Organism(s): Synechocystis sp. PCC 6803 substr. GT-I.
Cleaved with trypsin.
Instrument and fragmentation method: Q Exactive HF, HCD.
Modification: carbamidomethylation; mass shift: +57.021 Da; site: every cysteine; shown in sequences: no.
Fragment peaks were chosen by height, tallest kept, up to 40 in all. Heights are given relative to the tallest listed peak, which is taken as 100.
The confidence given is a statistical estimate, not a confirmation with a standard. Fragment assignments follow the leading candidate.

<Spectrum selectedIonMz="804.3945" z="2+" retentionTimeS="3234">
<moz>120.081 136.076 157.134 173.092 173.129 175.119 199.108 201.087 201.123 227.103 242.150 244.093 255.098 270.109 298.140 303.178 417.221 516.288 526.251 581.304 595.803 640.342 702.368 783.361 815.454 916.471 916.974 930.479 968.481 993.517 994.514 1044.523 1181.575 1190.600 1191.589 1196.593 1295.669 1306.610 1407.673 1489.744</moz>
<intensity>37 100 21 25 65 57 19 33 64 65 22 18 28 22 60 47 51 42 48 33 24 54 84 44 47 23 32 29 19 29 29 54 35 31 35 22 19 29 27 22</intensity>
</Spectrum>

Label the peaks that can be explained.
mz,ion
175.119,y1+ +R
303.178,y2+ +Q
417.221,y3+ +N
516.288,y4+ +V
702.368,y5+ +W
815.454,y6+ +I
930.479,y7+ +D
1044.523,y8+ +N
1306.610,y10+ +DF
1407.673,y11+ +T
201.123,b2+ +SL
173.129,a2+
120.081,Imm-F

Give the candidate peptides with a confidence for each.
1. SLTDFNDIWVNQR (99%)

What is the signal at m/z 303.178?
The m/z 303.178 peak is y2+, meaning the last 2 residues (QR), charge 1+.

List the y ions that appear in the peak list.
y1, y2, y3, y4, y5, y6, y7, y8, y10 and y11.

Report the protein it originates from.
tRNA pseudouridine synthase A (truA, P73295), residues 222 to 234.

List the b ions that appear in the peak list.
b2.